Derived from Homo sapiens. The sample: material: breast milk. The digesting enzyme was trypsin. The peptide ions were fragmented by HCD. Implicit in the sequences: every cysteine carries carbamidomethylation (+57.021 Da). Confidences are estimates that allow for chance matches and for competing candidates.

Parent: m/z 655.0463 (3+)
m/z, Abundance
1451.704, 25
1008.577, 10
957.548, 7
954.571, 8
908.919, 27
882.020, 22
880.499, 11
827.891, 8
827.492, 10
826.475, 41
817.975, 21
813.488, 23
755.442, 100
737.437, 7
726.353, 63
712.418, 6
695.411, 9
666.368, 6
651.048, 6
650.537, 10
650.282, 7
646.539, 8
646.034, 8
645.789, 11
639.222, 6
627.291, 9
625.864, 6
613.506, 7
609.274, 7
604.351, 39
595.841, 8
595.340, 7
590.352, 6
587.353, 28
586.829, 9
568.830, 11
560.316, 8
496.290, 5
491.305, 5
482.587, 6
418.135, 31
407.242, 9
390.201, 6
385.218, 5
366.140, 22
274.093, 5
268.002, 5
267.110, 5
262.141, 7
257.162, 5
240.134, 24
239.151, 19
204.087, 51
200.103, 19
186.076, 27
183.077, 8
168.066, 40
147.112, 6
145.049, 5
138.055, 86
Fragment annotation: 147.112 y_1 +K, 587.353 y_6, 755.442 y_8 +PA, 826.475 y_9 +A, 954.571 y_10 +K, 625.864 y_13²⁺ +PAQ, 817.975 y_17²⁺, 882.020 y_18²⁺ +K, 200.103 b_2 +AQ, 385.218 b_4 +KG, 712.418 b_7 +QKA, 880.499 b_9 +PA, 1008.577 b_10 +Q, 568.830 b_11²⁺ +K, 604.351 b_12²⁺ +A, 737.437 y_8-H2O, 183.077 b_2-NH3, 560.316 b_11-NH3²⁺, 595.340 b_12-H2O²⁺, 595.841 b_12-NH3²⁺, 827.492 b_17-H2O²⁺, 240.134 int. APA, 496.290 int. PAQKA
First choice: AQKGQKAPAQKAPAPKASGK picked at isotope +1
Confidence: 90%
Runners-up: nothing close
Intensity explained: 41%
Protein: Large ribosomal subunit protein eL14 (RPL14, P50914)
Protein's organism: Homo sapiens
Precursor neutral mass: 1962.117 Da (M+1 peak)